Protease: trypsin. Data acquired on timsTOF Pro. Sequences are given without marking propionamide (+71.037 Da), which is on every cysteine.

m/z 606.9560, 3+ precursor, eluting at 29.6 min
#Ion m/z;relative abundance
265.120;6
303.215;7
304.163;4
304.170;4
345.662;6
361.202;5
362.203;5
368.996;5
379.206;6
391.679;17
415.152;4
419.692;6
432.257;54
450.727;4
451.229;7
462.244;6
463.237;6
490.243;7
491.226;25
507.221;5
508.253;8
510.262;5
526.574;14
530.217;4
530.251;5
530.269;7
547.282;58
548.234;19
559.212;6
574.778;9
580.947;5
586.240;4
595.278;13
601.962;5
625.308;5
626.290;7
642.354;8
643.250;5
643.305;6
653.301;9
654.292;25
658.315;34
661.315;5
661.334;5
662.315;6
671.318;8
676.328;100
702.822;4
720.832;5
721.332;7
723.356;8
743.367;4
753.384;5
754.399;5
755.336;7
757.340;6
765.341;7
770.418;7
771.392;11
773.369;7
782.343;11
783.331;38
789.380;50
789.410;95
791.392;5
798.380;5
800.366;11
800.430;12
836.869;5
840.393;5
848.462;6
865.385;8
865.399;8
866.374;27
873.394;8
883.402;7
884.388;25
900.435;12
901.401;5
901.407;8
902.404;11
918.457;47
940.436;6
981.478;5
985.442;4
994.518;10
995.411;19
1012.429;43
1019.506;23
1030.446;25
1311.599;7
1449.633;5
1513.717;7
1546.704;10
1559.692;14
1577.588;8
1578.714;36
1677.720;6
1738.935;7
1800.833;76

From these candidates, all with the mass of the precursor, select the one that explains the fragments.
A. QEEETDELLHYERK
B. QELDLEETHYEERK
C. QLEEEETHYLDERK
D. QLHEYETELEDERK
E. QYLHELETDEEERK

Answer: D (QLHEYETELEDERK). b and y ion matches: 3 for A, 3 for B, 4 for C, 18 for D and 5 for E.

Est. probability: 99%
Ion assignments: y2 (303.215); y3 (432.257); y4 (547.282); y5 (676.328); y6 (789.410); y7 (918.457); y8 (1019.506); y8 2+ (510.262); y9 2+ (574.778); y10 (1311.599); y11 2+ (720.832); y12 3+ (526.574); b3 (379.206); b4 (508.253); b5 (671.318); b6 (800.366); b7 (901.407); b8 (1030.446); b13 2+ (836.869); y4-NH3 (530.251); y5-H2O (658.315); y6-H2O (771.392); y7-H2O (900.435); y7-H2O 2+ (450.727); y12-H2O (1559.692); b3-H2O (361.202); b4-H2O (490.243); b4-NH3 (491.226); b5-H2O (653.301); b5-NH3 (654.292); b6-H2O (782.343); b6-NH3 (783.331); b6-H2O 2+ (391.679); b7-H2O (883.402); b7-NH3 (884.388); b8-H2O (1012.429); b8-NH3 2+ (507.221); int HEYE (559.212); y11 2+ isotope (721.332)